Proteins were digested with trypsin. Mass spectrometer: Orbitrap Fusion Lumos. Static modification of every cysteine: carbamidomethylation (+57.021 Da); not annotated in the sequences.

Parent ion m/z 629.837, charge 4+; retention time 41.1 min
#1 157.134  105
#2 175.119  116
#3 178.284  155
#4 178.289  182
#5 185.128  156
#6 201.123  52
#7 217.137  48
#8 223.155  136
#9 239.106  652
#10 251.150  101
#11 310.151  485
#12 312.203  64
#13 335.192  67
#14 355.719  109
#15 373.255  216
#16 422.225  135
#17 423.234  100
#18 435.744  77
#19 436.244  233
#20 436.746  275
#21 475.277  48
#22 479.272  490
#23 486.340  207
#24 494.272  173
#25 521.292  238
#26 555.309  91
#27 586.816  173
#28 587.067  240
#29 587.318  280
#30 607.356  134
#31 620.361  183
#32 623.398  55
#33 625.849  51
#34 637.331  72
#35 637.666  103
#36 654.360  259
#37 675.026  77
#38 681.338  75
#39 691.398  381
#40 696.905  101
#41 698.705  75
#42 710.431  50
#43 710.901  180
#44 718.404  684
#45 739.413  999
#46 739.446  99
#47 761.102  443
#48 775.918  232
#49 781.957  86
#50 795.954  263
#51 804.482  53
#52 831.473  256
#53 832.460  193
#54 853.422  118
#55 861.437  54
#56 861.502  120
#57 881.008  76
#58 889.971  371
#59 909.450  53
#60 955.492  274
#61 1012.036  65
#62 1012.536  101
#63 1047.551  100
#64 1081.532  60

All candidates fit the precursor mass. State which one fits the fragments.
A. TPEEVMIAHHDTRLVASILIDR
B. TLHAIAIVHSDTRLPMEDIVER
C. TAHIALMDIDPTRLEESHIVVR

It is C, TAHIALMDIDPTRLEESHIVVR. The matched b and y ions number 2 for A, 7 for B and 25 for C.

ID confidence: 0.99
Labelled peaks:
y1	175.119
b3	310.151
y5²⁺	312.203
y6²⁺	355.719
y3	373.255
b4	423.234
y12³⁺	479.272
y4	486.340
b5	494.272
y14³⁺	555.309
y20⁴⁺	586.816
y20⁴⁺ iso1	587.067
y20⁴⁺ iso2	587.318
b6	607.356
y5	623.398
y16³⁺	637.331
y16³⁺ iso1	637.666
y17³⁺	675.026
y18³⁺	698.705
y6	710.431
y12²⁺	718.404
y13²⁺	775.918
y14²⁺	832.460
b8	853.422
y15²⁺	889.971
y16²⁺	955.492
y17²⁺	1012.036
y17²⁺ iso1	1012.536
y18²⁺	1047.551
b10	1081.532